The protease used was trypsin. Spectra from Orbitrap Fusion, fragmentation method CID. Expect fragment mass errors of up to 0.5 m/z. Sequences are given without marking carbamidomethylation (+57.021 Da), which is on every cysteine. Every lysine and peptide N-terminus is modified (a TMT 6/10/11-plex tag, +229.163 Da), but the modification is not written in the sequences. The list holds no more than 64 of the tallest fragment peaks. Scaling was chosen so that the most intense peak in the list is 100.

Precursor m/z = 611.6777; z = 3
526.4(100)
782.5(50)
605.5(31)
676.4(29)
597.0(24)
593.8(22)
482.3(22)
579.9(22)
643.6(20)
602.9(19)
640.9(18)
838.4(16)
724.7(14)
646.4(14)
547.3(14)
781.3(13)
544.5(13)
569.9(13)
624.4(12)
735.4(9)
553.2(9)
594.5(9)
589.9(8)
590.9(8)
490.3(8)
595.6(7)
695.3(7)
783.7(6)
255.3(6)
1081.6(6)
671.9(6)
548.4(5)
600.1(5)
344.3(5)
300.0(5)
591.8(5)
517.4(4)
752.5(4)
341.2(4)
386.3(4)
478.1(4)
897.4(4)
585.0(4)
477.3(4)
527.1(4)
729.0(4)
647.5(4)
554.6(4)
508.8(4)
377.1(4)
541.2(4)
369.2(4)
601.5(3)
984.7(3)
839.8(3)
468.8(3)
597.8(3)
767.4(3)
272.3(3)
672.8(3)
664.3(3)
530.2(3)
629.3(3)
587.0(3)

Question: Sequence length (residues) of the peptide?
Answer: Residues: 16.

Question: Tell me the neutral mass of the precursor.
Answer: In daltons, 1832.011, from (m/z − 1.00728) × 3.

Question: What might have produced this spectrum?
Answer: RPPTAPSDSAAAPLPR (confidence 99%)

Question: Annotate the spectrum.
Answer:
272.3: y2
341.2: b4²⁺
386.3: b1
468.8: b7²⁺
482.3: y4
526.4: b8²⁺
553.2: y5
569.9: b9²⁺
605.5: b10²⁺
624.4: y6
640.9: b11²⁺
724.7: y15²⁺ or b13²⁺
735.4: b5-NH3
752.5: b5
781.3: b14²⁺
782.5: y8
897.4: y9
1081.6: y11

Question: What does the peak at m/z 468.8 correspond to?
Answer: At m/z 468.8: b7²⁺, corresponding to the first 7 residues (RPPTAPS), charge 2+.

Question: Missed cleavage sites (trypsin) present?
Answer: No missed sites.

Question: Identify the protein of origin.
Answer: PH domain-containing protein (PAPYR_2006, A0ABQ8USC6), residues 1040 to 1055.

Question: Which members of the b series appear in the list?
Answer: b1, b4, b5, b7, b8, b9, b10, b11 and b14.